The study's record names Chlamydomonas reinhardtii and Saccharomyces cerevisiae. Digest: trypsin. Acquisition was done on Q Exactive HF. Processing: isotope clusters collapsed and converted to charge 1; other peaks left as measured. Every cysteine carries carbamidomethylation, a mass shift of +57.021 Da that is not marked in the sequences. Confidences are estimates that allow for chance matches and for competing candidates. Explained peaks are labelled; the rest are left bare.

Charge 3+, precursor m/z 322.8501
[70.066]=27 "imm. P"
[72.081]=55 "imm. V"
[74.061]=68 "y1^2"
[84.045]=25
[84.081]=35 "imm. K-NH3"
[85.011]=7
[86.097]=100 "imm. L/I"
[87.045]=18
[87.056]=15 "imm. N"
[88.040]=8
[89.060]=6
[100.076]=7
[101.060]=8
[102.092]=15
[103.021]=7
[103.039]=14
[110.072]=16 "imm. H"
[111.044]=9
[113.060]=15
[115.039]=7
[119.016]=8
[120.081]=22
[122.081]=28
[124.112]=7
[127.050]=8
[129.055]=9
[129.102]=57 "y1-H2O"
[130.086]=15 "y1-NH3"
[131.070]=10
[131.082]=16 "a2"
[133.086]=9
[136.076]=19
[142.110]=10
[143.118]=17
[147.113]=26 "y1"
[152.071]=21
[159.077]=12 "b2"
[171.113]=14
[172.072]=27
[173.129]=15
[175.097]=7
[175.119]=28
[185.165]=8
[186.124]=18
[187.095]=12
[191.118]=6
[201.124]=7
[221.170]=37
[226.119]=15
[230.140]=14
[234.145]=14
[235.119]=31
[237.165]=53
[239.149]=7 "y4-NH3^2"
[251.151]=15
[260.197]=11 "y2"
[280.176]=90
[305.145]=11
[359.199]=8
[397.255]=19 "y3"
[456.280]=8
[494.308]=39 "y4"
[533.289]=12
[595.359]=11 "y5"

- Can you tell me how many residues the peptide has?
  The peptide is 9 residues long.

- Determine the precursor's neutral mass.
  It is 965.528 Da, since (m/z − 1.00728) × 3 gives that value.

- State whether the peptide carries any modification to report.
  No modification to report.

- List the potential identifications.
  1) TGNVTPHLK | 0.99

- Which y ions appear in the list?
  y1, y2, y3, y4 and y5.